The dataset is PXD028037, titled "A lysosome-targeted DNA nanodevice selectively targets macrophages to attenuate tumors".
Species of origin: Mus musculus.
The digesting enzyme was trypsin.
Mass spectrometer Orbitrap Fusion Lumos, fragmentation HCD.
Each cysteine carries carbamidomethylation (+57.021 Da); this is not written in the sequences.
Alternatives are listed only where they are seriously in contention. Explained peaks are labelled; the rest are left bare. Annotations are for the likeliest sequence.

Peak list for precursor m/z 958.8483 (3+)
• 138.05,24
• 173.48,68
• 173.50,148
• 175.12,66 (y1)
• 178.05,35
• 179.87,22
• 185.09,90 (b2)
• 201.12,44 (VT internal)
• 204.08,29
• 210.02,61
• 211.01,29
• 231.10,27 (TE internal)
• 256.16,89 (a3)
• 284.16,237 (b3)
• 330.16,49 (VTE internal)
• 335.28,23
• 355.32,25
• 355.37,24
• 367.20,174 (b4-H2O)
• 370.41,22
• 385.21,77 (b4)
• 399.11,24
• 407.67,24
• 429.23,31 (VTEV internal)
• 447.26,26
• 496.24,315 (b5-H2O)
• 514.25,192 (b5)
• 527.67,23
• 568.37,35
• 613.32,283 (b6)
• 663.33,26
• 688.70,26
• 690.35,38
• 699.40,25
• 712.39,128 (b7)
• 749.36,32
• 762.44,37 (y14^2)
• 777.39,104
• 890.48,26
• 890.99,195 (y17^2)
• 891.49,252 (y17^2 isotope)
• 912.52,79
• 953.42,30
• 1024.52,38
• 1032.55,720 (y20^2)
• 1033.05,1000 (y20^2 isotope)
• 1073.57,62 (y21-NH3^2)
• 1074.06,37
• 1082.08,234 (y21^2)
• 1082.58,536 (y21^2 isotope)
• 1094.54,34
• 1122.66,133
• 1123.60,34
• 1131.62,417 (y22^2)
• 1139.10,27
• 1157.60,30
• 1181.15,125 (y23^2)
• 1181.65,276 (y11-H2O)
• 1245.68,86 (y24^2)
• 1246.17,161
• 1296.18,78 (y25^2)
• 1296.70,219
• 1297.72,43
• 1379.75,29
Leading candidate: (+42.01)-AAVTEVVVPADGAEARPLAAEELAAQKR
Confidence: probable, 90%
Bonds covered: 10 of 27 | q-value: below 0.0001 | Source protein: Pre-mRNA-splicing factor SYF2 (Syf2, Q9D198) | Protein positions: 2-29 | Organism: Mus musculus